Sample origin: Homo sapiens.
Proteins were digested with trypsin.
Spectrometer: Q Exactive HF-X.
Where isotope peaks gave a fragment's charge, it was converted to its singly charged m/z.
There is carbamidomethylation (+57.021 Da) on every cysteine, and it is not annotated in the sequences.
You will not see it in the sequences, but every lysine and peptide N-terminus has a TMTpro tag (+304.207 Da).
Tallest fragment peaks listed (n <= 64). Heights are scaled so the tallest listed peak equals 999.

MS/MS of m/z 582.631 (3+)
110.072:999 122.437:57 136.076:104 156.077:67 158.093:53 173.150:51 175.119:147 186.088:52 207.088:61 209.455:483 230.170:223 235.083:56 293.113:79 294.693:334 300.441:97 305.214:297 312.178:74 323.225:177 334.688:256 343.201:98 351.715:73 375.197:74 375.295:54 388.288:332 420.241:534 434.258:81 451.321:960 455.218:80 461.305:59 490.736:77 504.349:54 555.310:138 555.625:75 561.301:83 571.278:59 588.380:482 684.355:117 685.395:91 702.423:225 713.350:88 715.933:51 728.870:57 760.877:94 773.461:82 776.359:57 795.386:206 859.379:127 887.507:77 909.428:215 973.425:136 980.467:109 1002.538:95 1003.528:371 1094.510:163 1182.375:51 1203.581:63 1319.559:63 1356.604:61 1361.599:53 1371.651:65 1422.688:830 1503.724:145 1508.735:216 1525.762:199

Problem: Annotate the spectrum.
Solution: 451.321 [y1] | 588.380 [y2] | 294.693 [y2^2+] | 702.423 [y3] | 351.715 [y3^2+] | 773.461 [y4] | 887.507 [y5] | 420.241 [b1] | 859.379 [b4] | 973.425 [b5] | 685.395 [y3-NH3] | 343.201 [y3-NH3^2+] | 795.386 [b4-CH4SO] | 909.428 [b5-CH4SO] | 980.467 [b6-CH4SO] | 1094.510 [b7-CH4SO] | 555.310 [a2] | 684.355 [a3] | 561.301 [prec-CH4SO^3+] | 158.093 [NA-CO internal] | 186.088 [NA internal] | 293.113 [YE internal] | 110.072 [Imm-H] | 136.076 [Imm-Y] | 305.214 [cleaved tag]

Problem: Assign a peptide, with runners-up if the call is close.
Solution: DYEM(ox)NANHK
Confidence in the match: firm
Also possible: none

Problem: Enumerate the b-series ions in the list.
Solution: b1, b4 and b5.